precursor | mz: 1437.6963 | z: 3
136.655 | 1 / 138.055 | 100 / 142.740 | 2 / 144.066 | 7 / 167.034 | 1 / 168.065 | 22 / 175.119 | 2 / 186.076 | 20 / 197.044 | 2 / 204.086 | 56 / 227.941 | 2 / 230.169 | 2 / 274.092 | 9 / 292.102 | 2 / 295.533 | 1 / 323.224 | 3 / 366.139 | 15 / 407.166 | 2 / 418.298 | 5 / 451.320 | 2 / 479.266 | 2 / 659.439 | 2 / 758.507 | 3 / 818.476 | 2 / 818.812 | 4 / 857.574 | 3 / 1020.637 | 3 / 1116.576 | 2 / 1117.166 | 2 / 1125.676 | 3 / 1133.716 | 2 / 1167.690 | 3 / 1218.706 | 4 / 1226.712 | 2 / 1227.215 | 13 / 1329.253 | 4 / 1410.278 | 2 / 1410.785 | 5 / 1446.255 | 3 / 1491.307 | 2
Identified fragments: 451.320: y(1) | 418.298: b(1) | 659.439: b(3) | 758.507: b(4) | 857.574: b(5) | 1020.637: b(6) | 1133.716: b(7) | 138.055: HexNAc fragment oxonium | 144.066: HexNAc fragment oxonium | 168.065: HexNAc-2H2O oxonium | 186.076: HexNAc-H2O oxonium | 204.086: HexNAc oxonium | 366.139: HexHexNAc oxonium | 818.476: Y1(3+) | 1125.676: Y0(2+) | 1227.215: Y1(2+) | 818.812: Y1(3+)+i
Candidates:
1) (+304.21)-LLQVVYLHSNNITK(+304.21) with an N-glycan of about 2061 Da, composition not settled, 0.90

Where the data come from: Origin (species): Homo sapiens. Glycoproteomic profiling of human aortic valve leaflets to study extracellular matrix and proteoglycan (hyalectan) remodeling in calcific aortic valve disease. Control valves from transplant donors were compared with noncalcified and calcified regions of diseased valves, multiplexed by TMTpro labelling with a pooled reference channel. The sample: material: aortic valve leaflet; extract: guanidine HCl extract, glycopeptide enriched (HILIC-Z); multiplexed groups: control valve, noncalcified and calcified regions of diseased valve, pooled reference. Digestion protease: trypsin. Peptides were fragmented with HCD and the spectra were recorded on Orbitrap Ascend.